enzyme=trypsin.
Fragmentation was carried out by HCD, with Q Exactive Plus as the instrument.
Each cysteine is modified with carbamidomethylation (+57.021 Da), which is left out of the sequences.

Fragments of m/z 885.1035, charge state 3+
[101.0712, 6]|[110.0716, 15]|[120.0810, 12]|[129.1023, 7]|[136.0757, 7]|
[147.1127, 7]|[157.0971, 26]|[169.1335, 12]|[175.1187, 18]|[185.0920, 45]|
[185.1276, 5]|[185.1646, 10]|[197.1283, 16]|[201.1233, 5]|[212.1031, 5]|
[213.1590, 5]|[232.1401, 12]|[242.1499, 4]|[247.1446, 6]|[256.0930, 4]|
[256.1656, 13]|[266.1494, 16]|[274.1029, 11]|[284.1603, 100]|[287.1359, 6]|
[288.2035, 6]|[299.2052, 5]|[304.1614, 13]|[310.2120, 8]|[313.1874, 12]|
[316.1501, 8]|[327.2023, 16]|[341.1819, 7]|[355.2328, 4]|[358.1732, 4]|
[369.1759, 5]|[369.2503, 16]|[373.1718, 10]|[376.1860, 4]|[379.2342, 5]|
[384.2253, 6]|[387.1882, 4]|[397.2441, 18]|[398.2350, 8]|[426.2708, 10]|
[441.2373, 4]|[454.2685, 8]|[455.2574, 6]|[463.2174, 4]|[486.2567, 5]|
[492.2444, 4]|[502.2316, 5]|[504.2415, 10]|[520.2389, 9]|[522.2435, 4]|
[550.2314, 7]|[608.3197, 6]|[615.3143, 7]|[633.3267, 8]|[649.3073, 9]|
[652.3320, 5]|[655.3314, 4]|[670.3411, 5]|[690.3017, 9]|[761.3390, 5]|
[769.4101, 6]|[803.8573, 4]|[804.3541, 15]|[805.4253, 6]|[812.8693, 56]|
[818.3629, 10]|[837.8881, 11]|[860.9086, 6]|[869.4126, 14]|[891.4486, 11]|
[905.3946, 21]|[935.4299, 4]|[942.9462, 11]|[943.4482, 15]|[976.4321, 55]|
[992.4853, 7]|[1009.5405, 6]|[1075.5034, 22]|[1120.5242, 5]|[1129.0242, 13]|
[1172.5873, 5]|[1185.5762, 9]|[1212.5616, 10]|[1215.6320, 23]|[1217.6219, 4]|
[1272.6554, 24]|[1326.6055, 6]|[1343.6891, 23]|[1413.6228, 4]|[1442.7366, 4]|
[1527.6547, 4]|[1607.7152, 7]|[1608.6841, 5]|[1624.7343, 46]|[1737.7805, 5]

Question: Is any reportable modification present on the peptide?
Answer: Modifications to report: none.

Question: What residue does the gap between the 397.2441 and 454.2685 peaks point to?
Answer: That is a gap of 57.0244, so it matches glycine (G) (residue mass 57.0215).

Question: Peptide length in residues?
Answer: The peptide is 26 residues long.

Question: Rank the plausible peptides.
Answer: SPVIGSEVFLPNSNHVASGAGEAEER
P(correct): 0.99

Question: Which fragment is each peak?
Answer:
- 175.1187: y1+
- 304.1614: y2+
- 504.2415: y4+
- 690.3017: y6+
- 761.3390: y7+
- 818.3629: y8+
- 905.3946: y9+
- 976.4321: y10+
- 1075.5034: y11+
- 1212.5616: y12+
- 1326.6055: y13+
- 1413.6228: y14+
- 1624.7343: y16+
- 812.8693: y16++
- 869.4126: y17++
- 942.9462: y18++
- 992.4853: y19++
- 1129.0242: y22++
- 1185.5762: y23++
- 185.0920: b2+
- 284.1603: b3+
- 397.2441: b4+
- 454.2685: b5+
- 670.3411: b7+
- 769.4101: b8+
- 287.1359: y2-NH3+
- 1607.7152: y16-NH3+
- 803.8573: y16-H2O++
- 804.3541: y16-NH3++
- 1120.5242: y22-NH3++
- 266.1494: b3-H2O+
- 379.2342: b4-H2O+
- 652.3320: b7-H2O+
- 157.0971: a2+
- 256.1656: a3+
- 369.2503: a4+
- 169.1335: int. PV-CO
- 185.1646: int. VI-CO
- 197.1283: int. PV
- 212.1031: int. PN
- 213.1590: int. VI
- 247.1446: int. VF
- 256.0930: int. GSE-H2O
- 274.1029: int. GSE
- 310.2120: int. PVI
- 316.1501: int. SEV
- 358.1732: int. EVF-H2O
- 373.1718: int. GSEV
- 376.1860: int. EVF
- 387.1882: int. IGSE
- 463.2174: int. SEVF
- 649.3073: int. PNSNHV
- 110.0716: H immonium
- 120.0810: F immonium
- 943.4482: y18++ isotope
Another precursor seems to contribute: LAAAVAGPGGLSGSTLVDGR/2 at m/z 884.98, with b2+ 185.1276, y2+ 232.1401, b4+ 327.2023, b5+ 426.2708, y9+ 891.4486, y13+ 1215.6320, y14+ 1272.6554, y15+ 1343.6891